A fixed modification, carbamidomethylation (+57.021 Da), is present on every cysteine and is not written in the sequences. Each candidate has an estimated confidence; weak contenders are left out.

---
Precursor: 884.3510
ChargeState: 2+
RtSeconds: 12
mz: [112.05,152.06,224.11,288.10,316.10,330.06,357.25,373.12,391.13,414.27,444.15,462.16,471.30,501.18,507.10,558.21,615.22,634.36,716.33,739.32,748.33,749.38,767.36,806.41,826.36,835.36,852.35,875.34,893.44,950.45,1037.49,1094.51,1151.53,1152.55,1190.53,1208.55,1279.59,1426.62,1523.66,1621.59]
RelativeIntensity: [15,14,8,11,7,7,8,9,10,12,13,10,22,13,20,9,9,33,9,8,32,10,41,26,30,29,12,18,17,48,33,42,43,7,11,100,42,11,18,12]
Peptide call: SSS[Phospho]M[Oxidation]AGGGSGSGDYGGPIK [fair] or SS[Phospho]SM[Oxidation]AGGGSGSGDYGGPIK [speculative] or S[Phospho]SSM[Oxidation]AGGGSGSGDYGGPIK [speculative]
The doubt is over which residue is modified.
Precursor neutral mass: 1766.687 Da
What each peak is (best match):
  357.25 y3
  414.27 y4
  471.30 y5
  634.36 y6
  749.38 y7
  806.41 y8
  893.44 y9
  950.45 y10
  1037.49 y11
  1094.51 y12
  1151.53 y13
  1208.55 y14
  1279.59 y15
  1426.62 y16
  1621.59 b18
  1190.53 y14-H2O
  748.33 y17-H3PO4 2+
  391.13 b4-H3PO4
  462.16 b5-H3PO4
  835.36 p-H3PO4 2+
  852.35 p-CH4SO 2+
  875.34 p-H2O 2+

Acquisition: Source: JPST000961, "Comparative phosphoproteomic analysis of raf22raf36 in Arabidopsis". In terms of species, the sample is from Arabidopsis thaliana. Proteins were cut into peptides with trypsin. MS used: TripleTOF 5600.